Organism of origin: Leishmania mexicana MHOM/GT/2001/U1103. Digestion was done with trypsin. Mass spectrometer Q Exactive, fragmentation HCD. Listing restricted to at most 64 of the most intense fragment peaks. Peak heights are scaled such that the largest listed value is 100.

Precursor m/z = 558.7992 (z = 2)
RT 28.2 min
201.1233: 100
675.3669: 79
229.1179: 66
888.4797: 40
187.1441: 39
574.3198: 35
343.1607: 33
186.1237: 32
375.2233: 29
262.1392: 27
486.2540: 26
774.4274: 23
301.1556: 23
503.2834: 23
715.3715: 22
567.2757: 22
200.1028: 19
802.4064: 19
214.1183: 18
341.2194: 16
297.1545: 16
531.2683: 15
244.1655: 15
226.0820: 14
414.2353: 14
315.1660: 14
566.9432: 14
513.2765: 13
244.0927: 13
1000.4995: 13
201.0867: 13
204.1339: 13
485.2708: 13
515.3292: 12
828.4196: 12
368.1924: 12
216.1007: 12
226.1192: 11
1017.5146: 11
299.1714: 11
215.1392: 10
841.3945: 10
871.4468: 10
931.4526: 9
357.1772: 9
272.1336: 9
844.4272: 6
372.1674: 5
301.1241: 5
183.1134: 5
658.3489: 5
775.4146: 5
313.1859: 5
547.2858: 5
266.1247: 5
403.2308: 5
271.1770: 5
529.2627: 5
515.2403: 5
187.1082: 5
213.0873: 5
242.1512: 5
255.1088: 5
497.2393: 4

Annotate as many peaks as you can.
201.1233 is a2, 675.3669 is y6, 229.1179 is b2, 888.4797 is y8, 574.3198 is y5, 343.1607 is b3, 186.1237 is internal NV-CO, 375.2233 is y3, 262.1392 is y2, 486.2540 is y4-NH3, 774.4274 is y7, 503.2834 is y4, 200.1028 is internal AQ, 214.1183 is internal NV, 226.0820 is internal EN-H2O, 414.2353 is internal TAQL, 315.1660 is a3, 244.0927 is internal EN, 1000.4995 is y9-NH3, 485.2708 is y4-H2O, 1017.5146 is y9, 871.4468 is y8-NH3, 357.1772 is internal QLD, 313.1859 is internal AQL, 242.1512 is internal QL

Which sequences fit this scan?
1. VENVTAQLDK 0.99

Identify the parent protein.
Uncharacterized protein (LMXM_16_0980, E9AQQ7), residues 92 to 101.

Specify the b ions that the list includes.
b2 and b3.

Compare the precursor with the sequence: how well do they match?
The error is +1.4 ppm, given a calculated m/z of 558.7984.

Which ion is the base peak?
Assignment for m/z 201.1233: a2, i.e. the first 2 residues (VE), charge 1+, minus CO.